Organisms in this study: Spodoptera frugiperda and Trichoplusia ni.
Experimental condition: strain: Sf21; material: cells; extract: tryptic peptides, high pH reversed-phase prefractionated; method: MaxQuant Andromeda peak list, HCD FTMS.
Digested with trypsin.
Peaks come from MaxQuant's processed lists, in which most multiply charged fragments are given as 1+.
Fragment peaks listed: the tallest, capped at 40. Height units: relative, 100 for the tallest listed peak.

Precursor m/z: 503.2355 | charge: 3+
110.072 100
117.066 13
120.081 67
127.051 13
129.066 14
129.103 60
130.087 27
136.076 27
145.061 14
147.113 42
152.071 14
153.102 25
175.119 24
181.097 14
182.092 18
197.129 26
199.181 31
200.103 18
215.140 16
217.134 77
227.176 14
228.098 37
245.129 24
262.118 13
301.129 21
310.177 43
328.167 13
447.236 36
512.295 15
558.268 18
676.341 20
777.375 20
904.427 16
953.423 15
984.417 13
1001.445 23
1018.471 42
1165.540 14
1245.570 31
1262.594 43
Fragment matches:
147.113 y1 +K
310.177 y2 +Y
447.236 y3 +H
676.341 y5 +TQ
904.427 y7 +NN
1018.471 y8 +N
1165.540 y9 +F
1262.594 y10 +P
145.061 b2 +GS
129.103 y1-18
130.087 y1-17
558.268 y4-17
1001.445 y8-17
1245.570 y10-17
127.051 b2-18
228.098 b3-18
117.066 a2
217.134 int PF-28
245.129 int PF
262.118 int FN
301.129 int HY
110.072 imm. H
120.081 imm. F
136.076 imm. Y
Peptide call: GSTPFNNNTQHYK
P(correct): 0.99
Theoretical neutral mass: 1506.6852 Da
Explained intensity: 74%
Cleavages seen: 9 of 12
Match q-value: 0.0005
Species: Spodoptera frugiperda
Observed mass: 1506.685 Da
Order not fixed by the main ion series: G1-S2, T9-Q10